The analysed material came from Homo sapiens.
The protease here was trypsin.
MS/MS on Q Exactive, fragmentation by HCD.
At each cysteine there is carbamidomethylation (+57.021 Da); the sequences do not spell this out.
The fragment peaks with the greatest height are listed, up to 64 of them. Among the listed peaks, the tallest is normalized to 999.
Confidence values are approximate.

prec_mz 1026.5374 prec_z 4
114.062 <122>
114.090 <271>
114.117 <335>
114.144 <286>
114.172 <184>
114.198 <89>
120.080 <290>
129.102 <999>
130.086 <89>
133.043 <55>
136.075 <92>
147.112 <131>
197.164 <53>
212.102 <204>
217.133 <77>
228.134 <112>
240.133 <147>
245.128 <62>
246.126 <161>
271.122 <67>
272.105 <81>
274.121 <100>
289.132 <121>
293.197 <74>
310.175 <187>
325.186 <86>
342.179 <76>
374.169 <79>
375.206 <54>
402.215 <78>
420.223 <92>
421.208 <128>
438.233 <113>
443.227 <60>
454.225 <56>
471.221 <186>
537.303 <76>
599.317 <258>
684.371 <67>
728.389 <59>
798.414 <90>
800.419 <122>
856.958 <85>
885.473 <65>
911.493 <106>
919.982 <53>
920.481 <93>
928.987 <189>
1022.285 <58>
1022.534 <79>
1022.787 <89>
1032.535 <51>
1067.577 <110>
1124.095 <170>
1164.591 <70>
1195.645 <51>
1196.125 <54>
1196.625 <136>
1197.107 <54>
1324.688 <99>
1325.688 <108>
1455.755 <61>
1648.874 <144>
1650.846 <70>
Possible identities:
1. KCILQMTRPVVEGSLGSPPFEKPNIEQGVLNFVQYK, 99%
Modified residues: only the fixed ones; Formula: C185H296N48O53S2; Calculated monoisotopic mass: 4102.1384 Da; Precursor error: -4.4 ppm; Matched intensity: 75%; Cleavages seen: 19 of 35; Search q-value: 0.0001; Source protein: Histone acetyltransferase KAT2A (KAT2A, Q92830); Protein positions: 207-242; Residues the ladder does not order: L4-E12, G13-S14, P18-K22, P23-I25, G28-V29
Fragment ions:
147.11,y1
310.18,y2
438.23,y3
537.30,y4
684.37,y5
798.41,y6
911.49,y7
1067.58,y9
1195.65,y10
1324.69,y11
1648.87,y14
1124.10,y19^2+
1196.13,y21^2+
1325.69,y35^3+
289.13,b2
402.22,b3
728.39,b12^2+
800.42,b14^2+
856.96,b15^2+
885.47,b16^2+
928.99,b17^2+
129.10,y1-18
130.09,y1-17
420.22,y3-18
421.21,y3-17
271.12,b2-18
272.11,b2-17
919.98,b17-18^2+
920.48,b17-17^2+
1022.29,precursor-17^4+
212.10,internal PN
217.13,internal PF-28
228.13,internal NI
245.13,internal PF
246.13,internal CI-28
274.12,internal CI
325.19,internal PNI
342.18,internal PPF
374.17,internal PFE
471.22,internal PPFE
599.32,internal PPFEK
120.08,immonium F
133.04,immonium C(cam)
136.08,immonium Y
1022.53,precursor-17^4+ 13C
1022.79,precursor-17^4+ 13C2
1196.63,y21^2+ 13C